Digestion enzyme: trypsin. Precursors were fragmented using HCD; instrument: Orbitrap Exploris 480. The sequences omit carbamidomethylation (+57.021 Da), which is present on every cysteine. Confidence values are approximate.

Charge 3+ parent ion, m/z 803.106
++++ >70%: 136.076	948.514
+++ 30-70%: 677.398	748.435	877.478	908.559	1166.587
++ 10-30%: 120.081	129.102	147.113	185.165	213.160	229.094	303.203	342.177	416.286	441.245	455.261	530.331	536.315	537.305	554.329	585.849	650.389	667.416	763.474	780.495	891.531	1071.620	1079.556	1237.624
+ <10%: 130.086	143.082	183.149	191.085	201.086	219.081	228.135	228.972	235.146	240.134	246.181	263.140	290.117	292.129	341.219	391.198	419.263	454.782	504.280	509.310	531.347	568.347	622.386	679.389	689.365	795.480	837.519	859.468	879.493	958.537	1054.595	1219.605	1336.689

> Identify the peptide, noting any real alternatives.
LVNNLLIGAYVASMAEAFNLGVK, 0.99

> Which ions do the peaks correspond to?
immonium Y = 136.076; y9+ = 948.514; y8+ = 877.478; y7+ = 748.435; y11+ = 1166.587; y6+ = 677.398; b9+ = 908.559; y12+ = 1237.624; b10+ = 1071.620; y3+ = 303.203; b5+ = 554.329; y5+ = 530.331; a2+ = 185.165; y10+ = 1079.556; NNL internal = 342.177; b6+ = 667.416; y1+ = 147.113; y4+ = 416.286; NNLL internal = 455.261; b2+ = 213.160; b9-NH3+ = 891.531; b7+ = 780.495; b6-NH3+ = 650.389; immonium F = 120.081; y1-H2O+ = 129.102; b5-NH3+ = 537.305; NN internal = 229.094; b4+ = 441.245; b5-H2O+ = 536.315; b7-NH3+ = 763.474; y8-H2O+ = 859.468; b10-NH3+ = 1054.595; b8+ = 837.519; y1-NH3+ = 130.086; GAY internal = 292.129; SM-CO internal = 191.085; SM internal = 219.081; AE internal = 201.086; YV-CO internal = 235.146; GAYV internal = 391.198; NL internal = 228.135; y13+ = 1336.689; y2+ = 246.181; ASM internal = 290.117; y12-H2O+ = 1219.605; YV internal = 263.140; NLL internal = 341.219

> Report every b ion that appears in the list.
b2, b4, b5, b6, b7, b8, b9 and b10.

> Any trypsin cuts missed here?
Count: 0.

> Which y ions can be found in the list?
y1, y2, y3, y4, y5, y6, y7, y8, y9, y10, y11, y12 and y13.

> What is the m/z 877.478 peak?
At m/z 877.478: y8+, corresponding to the last 8 residues (EAFNLGVK), charge 1+.